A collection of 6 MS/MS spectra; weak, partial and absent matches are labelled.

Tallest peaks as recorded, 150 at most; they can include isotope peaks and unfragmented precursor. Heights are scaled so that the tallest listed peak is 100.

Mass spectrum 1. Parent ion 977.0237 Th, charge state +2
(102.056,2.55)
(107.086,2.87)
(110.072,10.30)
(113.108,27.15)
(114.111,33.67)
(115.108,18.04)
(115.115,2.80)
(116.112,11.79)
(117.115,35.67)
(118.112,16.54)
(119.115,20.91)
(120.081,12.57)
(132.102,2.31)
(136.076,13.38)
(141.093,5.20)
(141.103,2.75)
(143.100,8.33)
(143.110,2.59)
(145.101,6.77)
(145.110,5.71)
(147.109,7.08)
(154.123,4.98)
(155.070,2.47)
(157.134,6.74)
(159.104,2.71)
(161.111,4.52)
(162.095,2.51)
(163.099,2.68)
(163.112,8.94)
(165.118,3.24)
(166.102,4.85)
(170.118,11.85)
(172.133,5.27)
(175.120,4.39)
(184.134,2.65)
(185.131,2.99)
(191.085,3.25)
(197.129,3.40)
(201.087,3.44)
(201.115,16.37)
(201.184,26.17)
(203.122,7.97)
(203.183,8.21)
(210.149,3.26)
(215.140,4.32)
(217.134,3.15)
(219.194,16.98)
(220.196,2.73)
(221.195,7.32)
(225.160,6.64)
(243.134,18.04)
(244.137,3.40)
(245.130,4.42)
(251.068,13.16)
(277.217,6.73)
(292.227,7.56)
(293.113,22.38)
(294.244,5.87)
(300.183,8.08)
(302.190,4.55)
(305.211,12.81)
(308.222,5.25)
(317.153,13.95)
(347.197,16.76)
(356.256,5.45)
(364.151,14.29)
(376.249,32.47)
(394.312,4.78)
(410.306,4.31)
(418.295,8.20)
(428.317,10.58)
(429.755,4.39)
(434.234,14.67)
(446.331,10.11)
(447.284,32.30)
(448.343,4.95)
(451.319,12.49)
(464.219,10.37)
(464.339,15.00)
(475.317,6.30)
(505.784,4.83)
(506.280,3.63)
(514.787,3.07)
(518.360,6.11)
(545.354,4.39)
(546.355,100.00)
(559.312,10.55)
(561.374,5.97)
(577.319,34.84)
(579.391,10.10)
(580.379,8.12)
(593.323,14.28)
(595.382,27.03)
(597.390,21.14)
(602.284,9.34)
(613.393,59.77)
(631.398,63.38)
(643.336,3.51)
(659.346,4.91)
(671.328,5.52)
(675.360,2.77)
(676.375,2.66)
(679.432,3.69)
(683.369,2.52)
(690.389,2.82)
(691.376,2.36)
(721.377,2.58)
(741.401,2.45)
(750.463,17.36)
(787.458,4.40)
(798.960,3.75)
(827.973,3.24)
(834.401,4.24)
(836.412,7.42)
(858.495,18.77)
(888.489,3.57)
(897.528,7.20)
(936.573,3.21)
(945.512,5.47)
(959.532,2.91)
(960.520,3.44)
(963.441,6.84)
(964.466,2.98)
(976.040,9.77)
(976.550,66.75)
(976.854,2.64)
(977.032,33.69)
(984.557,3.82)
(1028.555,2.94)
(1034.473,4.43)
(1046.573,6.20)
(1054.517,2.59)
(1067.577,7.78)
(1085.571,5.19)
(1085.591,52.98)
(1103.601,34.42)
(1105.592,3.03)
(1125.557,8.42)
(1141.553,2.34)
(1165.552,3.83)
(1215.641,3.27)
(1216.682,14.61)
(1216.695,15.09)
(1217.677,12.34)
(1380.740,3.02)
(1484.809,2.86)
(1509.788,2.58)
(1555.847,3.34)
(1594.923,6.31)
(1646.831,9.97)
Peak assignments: 132.102 y1 +L; 376.249 b1 +(itraq8)-A; 447.284 b2 +A; 546.355 b3 +V; 787.458 b6 +PSG; 858.495 b7 +A; 945.512 b8 +S; 1046.573 b9 +T; 1103.601 b10 +G; 1216.682 b11 +I; 243.134 y2-H2O; 1028.555 b9-H2O; 1085.591 b10-H2O; 518.360 a3; 364.151 YEA internal; 102.056 immonium E; 136.076 immonium Y; 305.211 whole tag; 113.108 reporter ion; 114.111 reporter ion; 115.108 reporter ion; 115.115 reporter ion; 116.112 reporter ion; 117.115 reporter ion; 118.112 reporter ion; 119.115 reporter ion; 244.137 y2-H2O iso1; 1217.677 b11 iso1
Peptide candidates:
#1 (itraq8)-AAVPSGASTGIYEALEL (0.99)
Calculated mass: 1952.0409 Da
Explained intensity: 35%
Peptide ends: one end was not made by the enzyme

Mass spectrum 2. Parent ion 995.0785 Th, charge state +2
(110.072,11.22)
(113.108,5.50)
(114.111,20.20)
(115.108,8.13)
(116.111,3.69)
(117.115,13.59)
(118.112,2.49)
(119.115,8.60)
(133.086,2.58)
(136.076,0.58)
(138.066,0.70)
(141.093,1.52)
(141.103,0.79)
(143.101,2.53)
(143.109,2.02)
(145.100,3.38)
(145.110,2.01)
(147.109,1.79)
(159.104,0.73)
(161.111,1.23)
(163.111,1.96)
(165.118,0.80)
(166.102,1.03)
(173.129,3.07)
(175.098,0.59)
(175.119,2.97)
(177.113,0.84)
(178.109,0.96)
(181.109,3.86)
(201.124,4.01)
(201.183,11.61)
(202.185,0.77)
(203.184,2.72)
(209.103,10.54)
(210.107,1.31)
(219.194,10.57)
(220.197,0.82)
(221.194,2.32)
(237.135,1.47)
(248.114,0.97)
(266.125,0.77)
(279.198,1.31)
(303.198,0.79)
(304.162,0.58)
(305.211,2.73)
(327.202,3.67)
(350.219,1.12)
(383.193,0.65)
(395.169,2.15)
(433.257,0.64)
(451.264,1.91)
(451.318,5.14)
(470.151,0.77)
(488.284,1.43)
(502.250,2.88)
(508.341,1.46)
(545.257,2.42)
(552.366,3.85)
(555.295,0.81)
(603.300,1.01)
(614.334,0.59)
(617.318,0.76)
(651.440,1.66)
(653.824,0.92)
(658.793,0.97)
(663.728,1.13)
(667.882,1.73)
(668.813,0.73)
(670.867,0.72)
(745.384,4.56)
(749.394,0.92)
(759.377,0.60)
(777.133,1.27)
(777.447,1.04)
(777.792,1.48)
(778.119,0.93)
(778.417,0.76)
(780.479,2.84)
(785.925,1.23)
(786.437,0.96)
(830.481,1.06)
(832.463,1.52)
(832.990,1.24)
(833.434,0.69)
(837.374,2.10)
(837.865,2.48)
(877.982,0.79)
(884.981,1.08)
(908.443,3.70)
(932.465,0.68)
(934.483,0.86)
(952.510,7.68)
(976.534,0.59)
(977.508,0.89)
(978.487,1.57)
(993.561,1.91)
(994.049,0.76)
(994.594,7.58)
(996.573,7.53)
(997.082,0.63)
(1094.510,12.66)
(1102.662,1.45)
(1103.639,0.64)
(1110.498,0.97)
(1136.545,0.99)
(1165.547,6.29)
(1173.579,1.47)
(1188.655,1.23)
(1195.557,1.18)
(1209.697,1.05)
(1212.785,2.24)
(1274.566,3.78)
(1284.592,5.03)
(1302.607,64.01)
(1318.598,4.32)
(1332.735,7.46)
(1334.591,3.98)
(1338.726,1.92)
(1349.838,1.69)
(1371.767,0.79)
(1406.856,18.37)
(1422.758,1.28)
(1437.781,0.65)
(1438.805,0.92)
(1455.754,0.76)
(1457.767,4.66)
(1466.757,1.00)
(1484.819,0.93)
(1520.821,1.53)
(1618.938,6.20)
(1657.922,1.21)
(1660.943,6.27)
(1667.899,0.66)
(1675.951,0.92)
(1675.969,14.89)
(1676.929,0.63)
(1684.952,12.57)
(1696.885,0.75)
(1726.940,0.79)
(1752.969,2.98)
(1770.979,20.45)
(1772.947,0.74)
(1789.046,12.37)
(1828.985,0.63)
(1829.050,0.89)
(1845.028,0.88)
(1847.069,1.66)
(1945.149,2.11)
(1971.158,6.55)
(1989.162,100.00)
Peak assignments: 451.318 y1 +K(itraq8); 552.366 y2 +T; 651.440 y3 +V; 780.479 y4 +E; 1212.785 y5 +K(itraq8); 1349.838 y6 +H; 1406.856 y7 +G; 1618.938 y9 +PD; 1675.969 y10 +G; 1789.046 y11 +I; 201.124 b2 +TV; 1209.697 b9; 1338.726 b10 +E; 759.377 b8-H2O; 1520.821 b12-H2O; 173.129 a2; 1989.162 precursor; 110.072 immonium H; 305.211 whole tag; 113.108 reporter ion; 114.111 reporter ion; 115.108 reporter ion; 116.111 reporter ion; 117.115 reporter ion; 118.112 reporter ion; 119.115 reporter ion
Peptide candidates:
#1 TVIGPDGHK(itraq8)EVTK(itraq8) (0.99)
Calculated mass: 1988.1516 Da
Explained intensity: 42%

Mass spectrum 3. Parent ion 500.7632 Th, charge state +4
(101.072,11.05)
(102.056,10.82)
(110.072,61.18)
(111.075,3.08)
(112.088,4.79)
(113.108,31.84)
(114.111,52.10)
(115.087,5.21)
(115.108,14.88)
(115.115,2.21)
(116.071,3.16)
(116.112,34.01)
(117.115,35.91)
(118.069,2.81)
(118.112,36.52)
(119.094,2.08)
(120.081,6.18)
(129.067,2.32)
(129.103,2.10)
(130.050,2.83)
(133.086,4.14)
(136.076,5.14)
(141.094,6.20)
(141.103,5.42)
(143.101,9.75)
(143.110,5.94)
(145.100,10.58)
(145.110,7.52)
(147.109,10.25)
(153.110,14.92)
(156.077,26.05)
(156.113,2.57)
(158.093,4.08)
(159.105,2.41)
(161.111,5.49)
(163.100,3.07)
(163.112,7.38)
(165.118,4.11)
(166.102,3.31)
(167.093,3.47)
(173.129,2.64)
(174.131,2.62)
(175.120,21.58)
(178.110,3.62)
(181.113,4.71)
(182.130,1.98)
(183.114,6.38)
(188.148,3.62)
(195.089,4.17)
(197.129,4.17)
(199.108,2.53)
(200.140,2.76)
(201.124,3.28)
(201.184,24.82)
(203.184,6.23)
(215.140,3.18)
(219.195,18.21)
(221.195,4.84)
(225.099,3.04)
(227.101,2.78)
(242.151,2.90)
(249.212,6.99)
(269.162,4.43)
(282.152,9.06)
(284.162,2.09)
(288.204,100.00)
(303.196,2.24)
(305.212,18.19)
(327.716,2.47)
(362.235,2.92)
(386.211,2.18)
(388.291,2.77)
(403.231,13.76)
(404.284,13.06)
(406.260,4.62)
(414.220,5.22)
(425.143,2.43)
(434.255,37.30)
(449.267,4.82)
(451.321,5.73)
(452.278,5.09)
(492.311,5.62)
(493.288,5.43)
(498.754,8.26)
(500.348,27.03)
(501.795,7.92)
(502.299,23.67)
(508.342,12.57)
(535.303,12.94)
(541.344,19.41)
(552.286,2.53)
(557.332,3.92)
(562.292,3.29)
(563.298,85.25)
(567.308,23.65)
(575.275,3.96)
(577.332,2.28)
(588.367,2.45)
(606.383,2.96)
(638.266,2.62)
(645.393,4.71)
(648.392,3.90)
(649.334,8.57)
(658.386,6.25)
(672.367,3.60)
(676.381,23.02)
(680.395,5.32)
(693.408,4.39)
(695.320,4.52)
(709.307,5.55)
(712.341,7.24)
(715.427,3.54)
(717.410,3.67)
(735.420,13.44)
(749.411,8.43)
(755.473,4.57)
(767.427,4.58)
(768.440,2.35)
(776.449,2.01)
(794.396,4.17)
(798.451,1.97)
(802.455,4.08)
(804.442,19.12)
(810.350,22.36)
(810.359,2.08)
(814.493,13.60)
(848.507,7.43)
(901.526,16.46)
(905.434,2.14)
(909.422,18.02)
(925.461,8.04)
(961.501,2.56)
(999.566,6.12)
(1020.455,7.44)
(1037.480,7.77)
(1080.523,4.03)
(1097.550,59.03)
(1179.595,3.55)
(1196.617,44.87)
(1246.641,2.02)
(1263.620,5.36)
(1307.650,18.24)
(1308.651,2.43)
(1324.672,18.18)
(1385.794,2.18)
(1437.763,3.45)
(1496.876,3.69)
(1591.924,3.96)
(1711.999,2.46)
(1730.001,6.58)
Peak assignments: 175.120 y1 +R; 288.204 y2 +L; 403.231 y3 +D; 575.275 y5 +GD; 712.341 y6 +H; 925.461 y8 +GR; 498.754 y9(2+) +A; 1097.550 y10 +T; 1196.617 y11 +V; 1324.672 y12 +Q; 1437.763 y13 +L; 434.255 b1 +(itraq8)-E; 563.298 b2 +E; 676.381 b3 +L; 804.442 b4 +Q; 158.093 y1-NH3; 695.320 y6-NH3; 1080.523 y10-NH3; 1179.595 y11-NH3; 1307.650 y12-NH3; 406.260 a1; 535.303 a2; 648.392 a3; 776.449 a4; 129.067 AG internal; 167.093 HG-CO internal; 173.129 VT-CO internal; 183.114 VT-H2O internal; 195.089 HG internal; 201.124 VT internal; 242.151 LQ internal; 425.143 HGDD internal; 101.072 immonium Q; 102.056 immonium E; 110.072 immonium H; 112.088 immonium R-NH3; 305.212 whole tag; 113.108 reporter ion; 114.111 reporter ion; 115.108 reporter ion; 115.115 reporter ion; 116.112 reporter ion; 117.115 reporter ion; 118.112 reporter ion; 111.075 immonium H iso1; 1308.651 y12-NH3 iso1
Peptide candidates:
#1 (itraq8)-EELQVTAGRHGDDLR (0.99)
Calculated mass: 1999.0390 Da
Explained intensity: 56%
Peptide ends: one end was not made by the enzyme

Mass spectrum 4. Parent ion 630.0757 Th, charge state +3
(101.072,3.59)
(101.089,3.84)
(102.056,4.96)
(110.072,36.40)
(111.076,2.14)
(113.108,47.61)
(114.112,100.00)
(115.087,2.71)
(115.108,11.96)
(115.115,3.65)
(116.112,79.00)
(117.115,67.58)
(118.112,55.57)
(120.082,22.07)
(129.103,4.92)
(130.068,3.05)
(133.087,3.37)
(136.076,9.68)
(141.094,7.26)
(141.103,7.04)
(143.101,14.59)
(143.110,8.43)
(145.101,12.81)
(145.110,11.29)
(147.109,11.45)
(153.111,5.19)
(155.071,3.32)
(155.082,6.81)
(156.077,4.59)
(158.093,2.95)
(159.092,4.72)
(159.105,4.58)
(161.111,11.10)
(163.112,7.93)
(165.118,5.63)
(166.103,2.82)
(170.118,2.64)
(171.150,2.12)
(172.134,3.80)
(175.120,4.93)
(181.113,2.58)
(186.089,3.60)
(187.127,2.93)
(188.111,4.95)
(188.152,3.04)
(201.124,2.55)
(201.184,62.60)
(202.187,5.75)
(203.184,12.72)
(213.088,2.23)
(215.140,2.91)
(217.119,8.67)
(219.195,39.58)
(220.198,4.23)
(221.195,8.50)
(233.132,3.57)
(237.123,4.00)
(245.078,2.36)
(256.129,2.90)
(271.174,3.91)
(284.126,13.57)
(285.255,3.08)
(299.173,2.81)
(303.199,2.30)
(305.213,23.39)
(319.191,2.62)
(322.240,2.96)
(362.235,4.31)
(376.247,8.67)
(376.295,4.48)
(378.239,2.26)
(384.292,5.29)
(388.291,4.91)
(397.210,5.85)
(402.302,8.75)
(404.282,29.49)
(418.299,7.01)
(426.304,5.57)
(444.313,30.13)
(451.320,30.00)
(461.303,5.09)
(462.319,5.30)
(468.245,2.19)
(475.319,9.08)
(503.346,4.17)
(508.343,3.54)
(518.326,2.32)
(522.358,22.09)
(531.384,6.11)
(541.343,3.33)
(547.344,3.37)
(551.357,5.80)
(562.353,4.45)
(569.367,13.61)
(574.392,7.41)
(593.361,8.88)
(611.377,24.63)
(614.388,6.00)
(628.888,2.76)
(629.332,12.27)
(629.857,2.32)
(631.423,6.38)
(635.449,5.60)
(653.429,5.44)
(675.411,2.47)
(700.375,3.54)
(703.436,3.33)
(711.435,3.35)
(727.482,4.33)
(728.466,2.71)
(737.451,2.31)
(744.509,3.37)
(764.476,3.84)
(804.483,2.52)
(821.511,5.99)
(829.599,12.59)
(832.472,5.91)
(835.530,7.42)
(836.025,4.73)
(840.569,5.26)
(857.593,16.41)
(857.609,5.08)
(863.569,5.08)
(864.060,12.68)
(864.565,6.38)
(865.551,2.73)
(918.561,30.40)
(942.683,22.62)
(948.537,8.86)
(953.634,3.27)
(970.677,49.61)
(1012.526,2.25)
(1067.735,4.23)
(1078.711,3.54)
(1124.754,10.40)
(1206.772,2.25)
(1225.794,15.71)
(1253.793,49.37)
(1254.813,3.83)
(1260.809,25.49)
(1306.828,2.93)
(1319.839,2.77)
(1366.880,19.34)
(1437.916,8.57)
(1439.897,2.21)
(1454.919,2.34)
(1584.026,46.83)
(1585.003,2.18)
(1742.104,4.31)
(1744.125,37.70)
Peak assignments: 451.320 y1 +K(itraq8); 522.358 y2 +A; 635.449 y3 +L; 821.511 y5 +GE; 918.561 y6 +P; 376.247 b1 +(itraq8)-A; 475.319 b2 +V; 744.509 b4 +RL; 857.593 b5 +L; 970.677 b6 +L; 1067.735 b7 +P; 1124.754 b8 +G; 1253.793 b9 +E; 1366.880 b10 +L; 1437.916 b11 +A; 804.483 y5-NH3; 614.388 b3-NH3; 727.482 b4-NH3; 840.569 b5-NH3; 829.599 a5; 942.683 a6; 1225.794 a9; 284.126 PGE internal; 397.210 LPGE internal; 468.245 PGELA internal; 102.056 immonium E; 305.213 whole tag; 113.108 reporter ion; 114.112 reporter ion; 115.108 reporter ion; 115.115 reporter ion; 116.112 reporter ion; 117.115 reporter ion; 118.112 reporter ion
Peptide candidates:
#1 (itraq8)-AVRLLLPGELAK(itraq8) (0.99)
Calculated mass: 1887.2131 Da
Explained intensity: 46%
Peptide ends: one end was not made by the enzyme

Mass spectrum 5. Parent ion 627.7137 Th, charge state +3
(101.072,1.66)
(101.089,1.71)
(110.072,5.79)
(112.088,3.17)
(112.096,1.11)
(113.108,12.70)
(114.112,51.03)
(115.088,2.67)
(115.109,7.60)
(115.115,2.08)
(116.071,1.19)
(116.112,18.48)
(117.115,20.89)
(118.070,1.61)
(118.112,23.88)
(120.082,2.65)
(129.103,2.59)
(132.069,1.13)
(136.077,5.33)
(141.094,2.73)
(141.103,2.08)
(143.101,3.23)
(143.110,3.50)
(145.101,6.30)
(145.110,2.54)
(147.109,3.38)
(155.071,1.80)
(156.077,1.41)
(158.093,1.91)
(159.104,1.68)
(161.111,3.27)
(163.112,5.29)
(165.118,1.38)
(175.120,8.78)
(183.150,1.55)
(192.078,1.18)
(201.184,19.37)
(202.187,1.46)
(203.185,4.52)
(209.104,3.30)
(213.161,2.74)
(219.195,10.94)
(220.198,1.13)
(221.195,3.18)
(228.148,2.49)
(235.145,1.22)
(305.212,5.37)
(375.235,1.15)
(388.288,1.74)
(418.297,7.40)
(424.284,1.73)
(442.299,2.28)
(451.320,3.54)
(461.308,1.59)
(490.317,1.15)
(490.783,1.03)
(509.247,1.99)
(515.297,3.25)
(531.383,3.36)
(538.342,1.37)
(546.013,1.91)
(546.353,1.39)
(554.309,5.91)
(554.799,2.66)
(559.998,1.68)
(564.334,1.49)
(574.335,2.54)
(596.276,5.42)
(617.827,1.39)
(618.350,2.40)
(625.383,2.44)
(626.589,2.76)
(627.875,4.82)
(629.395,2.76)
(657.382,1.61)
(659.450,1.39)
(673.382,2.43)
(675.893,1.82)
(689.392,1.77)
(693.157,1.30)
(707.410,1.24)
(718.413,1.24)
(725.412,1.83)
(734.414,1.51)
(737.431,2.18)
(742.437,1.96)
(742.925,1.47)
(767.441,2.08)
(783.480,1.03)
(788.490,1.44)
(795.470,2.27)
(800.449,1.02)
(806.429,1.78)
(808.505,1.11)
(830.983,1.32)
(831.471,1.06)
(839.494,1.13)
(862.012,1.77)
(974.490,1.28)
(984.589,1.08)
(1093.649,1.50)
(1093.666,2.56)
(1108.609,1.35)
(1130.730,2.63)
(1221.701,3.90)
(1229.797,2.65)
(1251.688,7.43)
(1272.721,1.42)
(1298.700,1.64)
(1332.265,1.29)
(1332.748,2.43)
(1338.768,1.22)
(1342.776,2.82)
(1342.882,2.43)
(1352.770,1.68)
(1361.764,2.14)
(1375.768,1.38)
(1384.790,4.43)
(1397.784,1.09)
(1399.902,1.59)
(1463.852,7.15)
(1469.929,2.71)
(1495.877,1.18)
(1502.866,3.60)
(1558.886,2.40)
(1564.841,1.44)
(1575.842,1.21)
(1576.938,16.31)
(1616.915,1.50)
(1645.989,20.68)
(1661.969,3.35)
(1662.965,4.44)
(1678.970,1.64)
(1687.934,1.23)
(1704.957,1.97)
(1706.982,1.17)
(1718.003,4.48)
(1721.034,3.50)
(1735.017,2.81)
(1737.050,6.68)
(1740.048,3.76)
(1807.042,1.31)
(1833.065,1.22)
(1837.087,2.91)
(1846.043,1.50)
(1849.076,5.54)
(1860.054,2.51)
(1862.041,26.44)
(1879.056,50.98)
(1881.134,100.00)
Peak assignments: 175.120 y1 +R; 375.235 y3 +TV; 1093.666 y7; 675.893 y9(2+) +QE; 1463.852 y10 +L; 418.297 b1 +(itraq8)-L; 531.383 b2 +L; 788.490 b4 +QE; 158.093 y1-NH3; 1332.748 y9-H2O; 1881.134 precursor; 101.072 immonium Q; 112.088 immonium R-NH3; 305.212 whole tag; 113.108 reporter ion; 114.112 reporter ion; 115.109 reporter ion; 115.115 reporter ion; 116.112 reporter ion; 117.115 reporter ion; 118.112 reporter ion
Peptide candidates:
#1 (itraq8)-LLQEQGTK(itraq8)TVR (0.30)

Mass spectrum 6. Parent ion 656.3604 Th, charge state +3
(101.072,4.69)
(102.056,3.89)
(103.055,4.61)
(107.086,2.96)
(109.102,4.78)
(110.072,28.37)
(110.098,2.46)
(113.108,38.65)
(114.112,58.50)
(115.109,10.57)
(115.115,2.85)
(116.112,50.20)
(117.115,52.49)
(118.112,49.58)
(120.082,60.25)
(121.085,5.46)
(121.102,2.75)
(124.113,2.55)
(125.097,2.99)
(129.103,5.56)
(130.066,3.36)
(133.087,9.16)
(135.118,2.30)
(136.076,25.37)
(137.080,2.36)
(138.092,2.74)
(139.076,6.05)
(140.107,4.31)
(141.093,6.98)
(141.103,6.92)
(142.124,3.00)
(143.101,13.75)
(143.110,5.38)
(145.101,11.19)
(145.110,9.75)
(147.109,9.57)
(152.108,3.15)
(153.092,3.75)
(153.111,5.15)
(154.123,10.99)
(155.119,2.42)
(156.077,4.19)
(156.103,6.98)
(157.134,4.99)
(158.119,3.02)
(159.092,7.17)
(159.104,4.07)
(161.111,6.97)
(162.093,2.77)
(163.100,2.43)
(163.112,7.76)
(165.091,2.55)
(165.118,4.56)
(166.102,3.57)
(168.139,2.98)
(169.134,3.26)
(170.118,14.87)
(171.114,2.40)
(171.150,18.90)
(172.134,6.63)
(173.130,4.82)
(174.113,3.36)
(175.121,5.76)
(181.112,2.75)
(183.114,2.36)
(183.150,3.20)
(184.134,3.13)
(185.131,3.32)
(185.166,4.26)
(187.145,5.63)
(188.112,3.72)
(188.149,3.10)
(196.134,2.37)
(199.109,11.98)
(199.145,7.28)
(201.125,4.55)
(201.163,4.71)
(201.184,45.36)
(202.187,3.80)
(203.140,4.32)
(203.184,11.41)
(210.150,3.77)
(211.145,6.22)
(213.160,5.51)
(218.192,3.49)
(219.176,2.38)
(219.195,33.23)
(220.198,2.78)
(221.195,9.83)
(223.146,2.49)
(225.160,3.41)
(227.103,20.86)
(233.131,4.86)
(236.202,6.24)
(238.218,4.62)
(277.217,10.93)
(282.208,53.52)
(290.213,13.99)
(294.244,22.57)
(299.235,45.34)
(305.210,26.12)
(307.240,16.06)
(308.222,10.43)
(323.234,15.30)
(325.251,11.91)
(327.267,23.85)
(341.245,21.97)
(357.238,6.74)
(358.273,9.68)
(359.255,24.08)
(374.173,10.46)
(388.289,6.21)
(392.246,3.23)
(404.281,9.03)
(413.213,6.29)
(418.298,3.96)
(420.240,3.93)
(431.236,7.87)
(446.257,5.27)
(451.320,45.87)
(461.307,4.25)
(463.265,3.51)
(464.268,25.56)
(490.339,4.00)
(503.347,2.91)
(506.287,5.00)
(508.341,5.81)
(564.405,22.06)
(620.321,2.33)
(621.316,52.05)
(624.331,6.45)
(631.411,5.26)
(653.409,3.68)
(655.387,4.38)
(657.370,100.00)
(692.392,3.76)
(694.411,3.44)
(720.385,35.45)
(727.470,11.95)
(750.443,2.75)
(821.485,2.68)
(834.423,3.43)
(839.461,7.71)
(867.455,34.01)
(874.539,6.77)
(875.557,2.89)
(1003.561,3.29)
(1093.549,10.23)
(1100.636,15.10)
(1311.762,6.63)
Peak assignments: 451.320 y1 +K(itraq8); 564.405 y2 +L; 727.470 y3 +Y; 874.539 y4 +F; 1100.636 y6 +PE; 392.246 b1 +(itraq8)-S; 506.287 b2 +N; 621.316 b3 +D; 720.385 b4 +V; 867.455 b5 +F; 1093.549 b7 +PE; 692.392 a4; 839.461 a5; 374.173 FPE internal; 102.056 immonium E; 136.076 immonium Y; 113.108 reporter ion; 114.112 reporter ion; 115.109 reporter ion; 115.115 reporter ion; 116.112 reporter ion; 117.115 reporter ion; 118.112 reporter ion; 121.102 reporter ion; 137.080 immonium Y iso1
Peptide candidates:
#1 (itraq8)-SNDVFPEFYLK(itraq8) (0.99)
Calculated mass: 1966.0661 Da
Explained intensity: 33%
Peptide ends: one end was not made by the enzyme

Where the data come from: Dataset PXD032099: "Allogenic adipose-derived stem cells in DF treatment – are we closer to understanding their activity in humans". Species sampled: Homo sapiens. Digest: trypsin. The experiment used Q Exactive as its mass spectrometer. Charge deconvolution was applied to those fragments whose charge was readable.